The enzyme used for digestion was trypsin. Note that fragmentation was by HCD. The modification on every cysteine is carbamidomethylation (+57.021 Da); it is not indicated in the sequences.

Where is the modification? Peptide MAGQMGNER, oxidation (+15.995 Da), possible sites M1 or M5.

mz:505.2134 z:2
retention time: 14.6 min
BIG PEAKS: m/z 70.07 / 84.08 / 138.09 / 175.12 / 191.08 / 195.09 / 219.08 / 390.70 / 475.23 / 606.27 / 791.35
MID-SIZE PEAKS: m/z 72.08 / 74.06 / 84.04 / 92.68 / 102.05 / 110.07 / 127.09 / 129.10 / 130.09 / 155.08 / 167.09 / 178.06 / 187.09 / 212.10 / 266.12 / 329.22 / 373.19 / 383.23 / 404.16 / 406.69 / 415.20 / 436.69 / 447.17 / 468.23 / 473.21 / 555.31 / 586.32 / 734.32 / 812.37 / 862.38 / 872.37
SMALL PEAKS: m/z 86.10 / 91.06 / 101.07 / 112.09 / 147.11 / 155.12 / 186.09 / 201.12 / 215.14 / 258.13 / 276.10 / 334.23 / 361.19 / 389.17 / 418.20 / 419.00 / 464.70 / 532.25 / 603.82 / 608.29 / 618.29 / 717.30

b2 at 219.08, y5 at 606.27 and y7 at 791.35 can be matched with the modification on M1, but not with it on M5. The site is M1: M(ox)AGQMGNER.

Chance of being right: 0.99
Interpreted peaks: a2 at 191.08, y4 at 475.23, y7 at 791.35, y5 at 606.27, b2 at 219.08, y1 at 175.12, precursor-CH4SO++ at 473.21, y8 at 862.38, y6 at 734.32, Imm-E-H2O at 84.04, b3-CH4SO at 212.10, b2-CH4SO at 155.08, b4 at 404.16, Imm-E at 102.05, b3 at 276.10, y6-NH3 at 717.30, Imm-Q at 101.07, Imm-R-NH3 at 112.09, y3 at 418.20